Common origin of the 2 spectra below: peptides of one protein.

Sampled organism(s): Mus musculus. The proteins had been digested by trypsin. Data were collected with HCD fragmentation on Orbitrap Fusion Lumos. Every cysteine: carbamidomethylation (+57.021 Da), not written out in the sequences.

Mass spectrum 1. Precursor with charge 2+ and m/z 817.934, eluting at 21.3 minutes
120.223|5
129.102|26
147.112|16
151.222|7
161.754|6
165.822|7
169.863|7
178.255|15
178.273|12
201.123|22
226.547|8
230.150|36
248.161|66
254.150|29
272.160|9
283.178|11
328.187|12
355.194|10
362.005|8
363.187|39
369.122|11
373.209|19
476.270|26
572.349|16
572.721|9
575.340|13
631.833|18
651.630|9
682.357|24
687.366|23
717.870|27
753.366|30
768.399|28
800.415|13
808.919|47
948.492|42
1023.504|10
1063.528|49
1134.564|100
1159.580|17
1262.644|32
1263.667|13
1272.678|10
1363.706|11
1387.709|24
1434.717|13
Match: VTATKADGSTQVIDTK (firm)
Interpreted peaks: 129.102: y1-H2O, 147.112: y1, 201.123: b2, 230.150: y2-H2O, 248.161: y2, 254.150: b3-H2O, 272.160: b3, 328.187: VID internal, 355.194: b4-H2O, 363.187: y3, 373.209: b4, 476.270: y4, 575.340: y5, 631.833: y12++, 682.357: y13++, 687.366: b7, 717.870: y14++, 768.399: y15++, 808.919: precursor-H2O++, 948.492: y9, 1063.528: y10, 1134.564: y11, 1272.678: b13, 1363.706: y13, 1387.709: b14

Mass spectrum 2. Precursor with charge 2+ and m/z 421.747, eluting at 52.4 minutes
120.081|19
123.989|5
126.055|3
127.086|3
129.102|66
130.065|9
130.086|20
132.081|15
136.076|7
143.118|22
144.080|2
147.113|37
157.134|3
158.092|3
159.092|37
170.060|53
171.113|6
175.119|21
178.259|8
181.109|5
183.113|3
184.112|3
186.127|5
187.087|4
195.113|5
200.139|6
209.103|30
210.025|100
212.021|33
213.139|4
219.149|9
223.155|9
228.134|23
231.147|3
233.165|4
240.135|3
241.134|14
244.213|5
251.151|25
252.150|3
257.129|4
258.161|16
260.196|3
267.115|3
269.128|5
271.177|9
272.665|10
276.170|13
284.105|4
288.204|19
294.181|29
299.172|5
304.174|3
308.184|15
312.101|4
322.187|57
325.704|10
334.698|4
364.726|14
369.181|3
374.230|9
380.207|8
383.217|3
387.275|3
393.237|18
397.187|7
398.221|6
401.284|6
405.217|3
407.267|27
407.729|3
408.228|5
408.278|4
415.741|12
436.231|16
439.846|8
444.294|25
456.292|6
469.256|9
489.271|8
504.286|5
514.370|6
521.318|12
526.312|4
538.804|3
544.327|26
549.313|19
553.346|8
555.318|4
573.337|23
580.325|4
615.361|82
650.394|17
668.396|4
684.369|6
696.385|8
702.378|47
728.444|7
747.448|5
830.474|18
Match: GGIAHLFK (firm)
Interpreted peaks: 120.081: immonium F, 129.102: y1-H2O, 130.086: y1-NH3, 147.113: y1, 200.139: a3, 228.134: b3, 271.177: a4, 272.665: y4++, 276.170: y2-H2O, 294.181: y2, 299.172: b4, 308.184: y5++, 322.187: IAH internal, 364.726: y6++, 393.237: y7++, 398.221: HLF internal, 407.267: y3, 436.231: b5, 469.256: AHLF internal, 521.318: a6, 526.312: y4-H2O, 544.327: y4, 549.313: b6, 615.361: y5, 696.385: b7, 728.444: y6

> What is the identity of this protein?
Dihydrolipoyl dehydrogenase, mitochondrial (Dld, O08749).

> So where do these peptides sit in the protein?
GGIAHLFK (136-143), VTATKADGSTQVIDTK (162-177).

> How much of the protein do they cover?
The protein has 509 residues and they cover 24 of them (5%).